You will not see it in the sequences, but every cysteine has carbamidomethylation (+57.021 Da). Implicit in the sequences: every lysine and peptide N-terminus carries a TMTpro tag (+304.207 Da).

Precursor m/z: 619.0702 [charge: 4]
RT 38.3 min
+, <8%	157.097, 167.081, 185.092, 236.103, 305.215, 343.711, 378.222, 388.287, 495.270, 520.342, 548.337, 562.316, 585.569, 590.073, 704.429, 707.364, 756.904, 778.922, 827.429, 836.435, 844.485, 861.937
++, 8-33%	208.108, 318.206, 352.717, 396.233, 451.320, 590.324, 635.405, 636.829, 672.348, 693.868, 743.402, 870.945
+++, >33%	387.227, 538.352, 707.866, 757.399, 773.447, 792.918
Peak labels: {"y1": 451.320, "y2": 538.352, "y3": 635.405, "y3 2+": 318.206, "b3": 562.316, "b7 2+": 495.270, "b10 2+": 636.829, "b11 2+": 672.348, "b12 2+": 707.866, "b13 2+": 757.399, "b14 2+": 792.918, "b15 2+": 836.435, "y2-H2O": 520.342, "y4-H3PO4": 704.429, "y4-H3PO4 2+": 352.717, "y5-H3PO4 2+": 396.233, "b15-H2O 2+": 827.429, "b16-H3PO4 2+": 870.945, "PS-CO internal": 157.097, "PS-H2O internal": 167.081, "PS internal": 185.092, "cleaved tag": 305.215}
Peptide candidates:
* GEAAAERPGEAAVASS(ph)PSK, 0.98
Modifications: phosphorylation on S16
Formula: C89[13C]14H172N25[15N]4O38P
Calculated mass: 2472.2507 Da
Explained intensity: 73%
Bonds covered: 11 of 18
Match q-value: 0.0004
Protein's organism: Homo sapiens
Neutral mass: 2472.252 Da
Order taken from the database: G1-A3, A4-R7, P8-E10

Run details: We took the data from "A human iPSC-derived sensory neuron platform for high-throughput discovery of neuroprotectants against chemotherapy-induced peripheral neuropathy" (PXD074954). The sample originates from Homo sapiens. Sample conditions: run type: fraction series; extract: Fe-NTA phosphopeptide enrichment; fraction: 21. The enzyme used for digestion was trypsin. The mass spectrometer used was Orbitrap Ascend, with HCD as the fragmentation method.